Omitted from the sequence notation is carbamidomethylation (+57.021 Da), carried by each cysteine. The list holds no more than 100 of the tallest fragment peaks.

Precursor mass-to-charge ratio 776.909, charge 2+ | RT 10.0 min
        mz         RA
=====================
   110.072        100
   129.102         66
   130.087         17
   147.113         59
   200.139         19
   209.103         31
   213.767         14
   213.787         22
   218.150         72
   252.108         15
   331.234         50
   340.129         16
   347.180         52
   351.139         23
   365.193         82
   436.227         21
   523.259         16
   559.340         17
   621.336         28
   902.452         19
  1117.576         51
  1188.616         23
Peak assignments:
- 147.11: y1 +K
- 218.15: y2 +A
- 331.23: y3 +L
- 559.34: y5 +VE
- 902.45: y8 +NND
- 1117.58: y10 +SK
- 1188.62: y11 +A
- 365.19: b3 +LNH
- 436.23: b4 +A
- 523.26: b5 +S
- 129.10: y1-18
- 130.09: y1-17
- 347.18: b3-18
- 200.14: a2
- 209.10: internal HA
- 252.11: internal NH
- 110.07: imm(H)
Call: LNHASKNNDVELAK, 0.99
Modifications: none | Elemental formula: C65H109N21O23 | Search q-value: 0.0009 | Observed mass: 1551.803 Da

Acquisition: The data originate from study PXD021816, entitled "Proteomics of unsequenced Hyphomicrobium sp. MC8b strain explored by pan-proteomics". This sample is of Hyphomicrobium sp. MC8b origin. The enzyme used for digestion was trypsin. Recorded on Q Exactive HF.